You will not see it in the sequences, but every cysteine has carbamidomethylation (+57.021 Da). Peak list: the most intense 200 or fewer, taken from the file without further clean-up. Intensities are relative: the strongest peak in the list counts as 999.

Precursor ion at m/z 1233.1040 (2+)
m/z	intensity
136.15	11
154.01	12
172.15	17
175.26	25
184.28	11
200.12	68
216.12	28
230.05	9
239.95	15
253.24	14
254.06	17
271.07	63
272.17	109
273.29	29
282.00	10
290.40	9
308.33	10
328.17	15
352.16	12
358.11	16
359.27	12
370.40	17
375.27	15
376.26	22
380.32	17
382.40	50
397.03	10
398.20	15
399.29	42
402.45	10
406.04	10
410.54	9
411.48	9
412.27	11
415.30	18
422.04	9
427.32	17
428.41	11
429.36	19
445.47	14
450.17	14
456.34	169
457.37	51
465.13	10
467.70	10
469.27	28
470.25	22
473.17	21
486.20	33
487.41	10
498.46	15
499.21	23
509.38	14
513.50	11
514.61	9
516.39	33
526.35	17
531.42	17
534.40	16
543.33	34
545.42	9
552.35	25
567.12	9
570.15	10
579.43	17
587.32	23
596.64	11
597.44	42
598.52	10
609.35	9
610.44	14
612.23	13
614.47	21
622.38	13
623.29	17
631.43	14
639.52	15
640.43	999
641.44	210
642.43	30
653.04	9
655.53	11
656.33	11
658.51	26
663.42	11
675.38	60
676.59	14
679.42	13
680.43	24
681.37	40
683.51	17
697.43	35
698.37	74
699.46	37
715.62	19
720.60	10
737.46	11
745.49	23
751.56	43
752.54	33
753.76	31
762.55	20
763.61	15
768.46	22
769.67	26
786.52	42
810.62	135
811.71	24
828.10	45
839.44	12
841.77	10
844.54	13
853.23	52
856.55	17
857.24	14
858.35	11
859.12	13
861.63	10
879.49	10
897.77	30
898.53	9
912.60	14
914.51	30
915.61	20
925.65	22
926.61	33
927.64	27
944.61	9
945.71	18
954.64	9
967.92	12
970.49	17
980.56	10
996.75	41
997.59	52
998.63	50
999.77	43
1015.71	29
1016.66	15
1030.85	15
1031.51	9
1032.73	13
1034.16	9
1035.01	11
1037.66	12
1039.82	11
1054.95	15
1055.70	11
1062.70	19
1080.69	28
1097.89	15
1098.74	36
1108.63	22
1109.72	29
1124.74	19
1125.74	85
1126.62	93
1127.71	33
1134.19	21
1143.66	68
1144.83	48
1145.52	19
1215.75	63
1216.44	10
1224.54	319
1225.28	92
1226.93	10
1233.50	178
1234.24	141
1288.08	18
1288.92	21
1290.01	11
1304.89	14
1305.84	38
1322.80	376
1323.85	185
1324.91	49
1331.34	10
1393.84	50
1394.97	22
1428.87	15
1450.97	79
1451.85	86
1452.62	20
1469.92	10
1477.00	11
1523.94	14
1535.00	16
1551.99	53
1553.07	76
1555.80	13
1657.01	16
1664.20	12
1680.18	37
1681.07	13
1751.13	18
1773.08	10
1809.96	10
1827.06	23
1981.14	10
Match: QAAQSQTAQTGAPQTADGIPSPSPR [99%]
PTMs: none; Calculated mass: 2464.1942 Da; Precursor error: -0.3 ppm; Bond coverage: 18 of 24; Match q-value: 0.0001; Protein: Membrane protein insertase YidC (yidC, A9W590); Position in protein: 36-60; Neutral mass: 2464.193 Da
Fragment matches: 175.26 -> y1, 272.17 -> y2, 456.34 -> y4, 543.33 -> y5, 640.43 -> y6, 810.62 -> y8, 925.65 -> y9, 996.75 -> y10, 1322.80 -> y13, 1393.84 -> y14, 1450.97 -> y15, 1551.99 -> y16, 926.61 -> y19²⁺, 200.12 -> b2, 271.07 -> b3, 399.29 -> b4, 486.20 -> b5, 614.47 -> b6, 786.52 -> b8, 914.51 -> b9, 1015.71 -> b10, 1143.66 -> b12, 1080.69 -> y11-NH3, 1305.84 -> y13-NH3, 382.40 -> b4-NH3, 469.27 -> b5-NH3, 597.44 -> b6-NH3, 698.37 -> b7-NH3, 768.46 -> b8-H2O, 997.59 -> b10-H2O, 1125.74 -> b12-H2O, 1126.62 -> b12-NH3, 1451.85 -> b15-H2O, 1224.54 -> p-H2O²⁺, 457.37 -> y4 M+1, 598.52 -> b6-NH3 M+1, 641.44 -> y6 M+1, 699.46 -> b7-NH3 M+1, 811.71 -> y8 M+1, 915.61 -> b9 M+1, 1016.66 -> b10 M+1, 1127.71 -> b12-NH3 M+1, 1144.83 -> b12 M+1, 1323.85 -> y13 M+1, 1394.97 -> y14 M+1

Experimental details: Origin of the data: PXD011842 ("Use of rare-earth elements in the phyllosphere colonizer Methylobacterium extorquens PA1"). Origin (species): Methylorubrum extorquens PA1. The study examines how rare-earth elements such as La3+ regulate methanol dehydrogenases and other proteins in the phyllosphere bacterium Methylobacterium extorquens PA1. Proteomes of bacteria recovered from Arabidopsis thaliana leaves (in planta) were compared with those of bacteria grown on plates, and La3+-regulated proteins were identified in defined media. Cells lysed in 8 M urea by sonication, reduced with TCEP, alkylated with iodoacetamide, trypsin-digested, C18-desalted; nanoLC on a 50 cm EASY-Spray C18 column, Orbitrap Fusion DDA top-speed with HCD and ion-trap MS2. Conditions of this sample: strain: PA1; material: bacterial cells. Proteolytic enzyme: trypsin. Recorded with HCD fragmentation (instrument: Orbitrap Fusion). Fragment masses are of low resolution, good to about 0.5 m/z.